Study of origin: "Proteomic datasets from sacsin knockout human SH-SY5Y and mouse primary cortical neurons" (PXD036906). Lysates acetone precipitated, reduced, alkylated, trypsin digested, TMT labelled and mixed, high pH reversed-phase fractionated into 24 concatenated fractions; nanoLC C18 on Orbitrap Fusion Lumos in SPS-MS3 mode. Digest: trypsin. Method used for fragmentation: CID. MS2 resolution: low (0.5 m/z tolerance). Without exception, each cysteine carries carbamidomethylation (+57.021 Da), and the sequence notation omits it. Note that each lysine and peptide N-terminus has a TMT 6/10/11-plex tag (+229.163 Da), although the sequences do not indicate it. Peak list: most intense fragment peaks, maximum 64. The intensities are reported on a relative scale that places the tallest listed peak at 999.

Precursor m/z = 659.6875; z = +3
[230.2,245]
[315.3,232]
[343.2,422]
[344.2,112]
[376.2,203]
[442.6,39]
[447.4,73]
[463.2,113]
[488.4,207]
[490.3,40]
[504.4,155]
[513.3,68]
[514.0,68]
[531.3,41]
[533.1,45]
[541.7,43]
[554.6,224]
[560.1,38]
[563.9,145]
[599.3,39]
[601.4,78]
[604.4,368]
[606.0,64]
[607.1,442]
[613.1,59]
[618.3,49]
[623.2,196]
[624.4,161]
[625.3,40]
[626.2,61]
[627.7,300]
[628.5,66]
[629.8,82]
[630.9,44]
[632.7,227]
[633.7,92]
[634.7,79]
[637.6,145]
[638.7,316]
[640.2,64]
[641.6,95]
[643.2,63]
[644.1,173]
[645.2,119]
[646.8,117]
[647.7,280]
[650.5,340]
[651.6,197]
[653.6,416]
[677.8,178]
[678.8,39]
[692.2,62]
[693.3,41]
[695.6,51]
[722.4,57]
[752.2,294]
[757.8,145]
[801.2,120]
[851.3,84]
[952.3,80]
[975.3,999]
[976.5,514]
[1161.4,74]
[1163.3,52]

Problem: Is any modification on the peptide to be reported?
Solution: No, none.

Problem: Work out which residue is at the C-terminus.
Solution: It is lysine (K).

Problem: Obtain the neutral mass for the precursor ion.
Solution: A neutral mass of 1976.041 Da follows from (m/z − 1.00728) × 3.

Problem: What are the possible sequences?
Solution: GGGLHSSSLTVECSK 99%

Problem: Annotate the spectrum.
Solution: 376.2 is y1 | 463.2 is y2 | 504.4 is b9-H2O++ | 513.3 is b9++ | 514.0 is b4 | 533.1 is y7++ | 563.9 is b10++ | 604.4 is b11-H2O++ | 623.2 is y3 | 653.6 is precursor-H2O+++ | 677.8 is b12++ | 752.2 is y4 | 757.8 is b13++ | 801.2 is b14++ | 851.3 is y5 | 952.3 is y6

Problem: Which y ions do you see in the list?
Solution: y1, y2, y3, y4, y5, y6 and y7.

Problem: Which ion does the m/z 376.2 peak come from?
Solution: It is y1 at m/z 376.2: the last residue (K), charge 1+.